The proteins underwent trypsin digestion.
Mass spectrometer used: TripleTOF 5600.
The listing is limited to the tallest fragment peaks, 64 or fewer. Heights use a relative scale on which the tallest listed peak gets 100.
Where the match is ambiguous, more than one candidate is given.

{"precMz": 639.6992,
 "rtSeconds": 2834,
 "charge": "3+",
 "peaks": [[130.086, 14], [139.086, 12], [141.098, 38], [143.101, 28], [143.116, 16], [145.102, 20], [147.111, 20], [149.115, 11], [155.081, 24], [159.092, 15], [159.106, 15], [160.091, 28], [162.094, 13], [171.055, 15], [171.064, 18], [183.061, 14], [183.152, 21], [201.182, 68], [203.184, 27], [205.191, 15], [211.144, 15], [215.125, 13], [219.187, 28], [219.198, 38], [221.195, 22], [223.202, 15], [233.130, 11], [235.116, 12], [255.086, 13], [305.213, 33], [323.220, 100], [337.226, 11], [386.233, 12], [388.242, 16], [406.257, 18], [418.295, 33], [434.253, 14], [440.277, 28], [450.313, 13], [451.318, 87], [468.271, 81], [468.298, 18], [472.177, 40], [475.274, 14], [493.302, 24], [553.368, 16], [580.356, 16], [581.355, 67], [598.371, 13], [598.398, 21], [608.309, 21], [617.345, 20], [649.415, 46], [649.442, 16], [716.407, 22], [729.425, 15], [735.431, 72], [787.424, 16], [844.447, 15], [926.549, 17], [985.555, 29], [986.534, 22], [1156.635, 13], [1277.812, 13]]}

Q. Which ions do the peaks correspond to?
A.
| m/z | ion |
|---|---|
| 305.213 | tag ion |
| 440.277 | a1 |
| 451.318 | y1 |
| 468.271 | b1 |
| 553.368 | a2 |
| 581.355 | b2 |
| 716.407 | y10-H2O 2+ |
| 729.425 | y3 |
| 735.431 | b4 |
| 844.447 | y4 |

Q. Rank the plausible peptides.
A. (+304.21)-YLPGPLQDMFK(+304.21) (probable)

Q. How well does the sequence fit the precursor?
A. Theory gives m/z 639.6970; the error is then +3.5 ppm.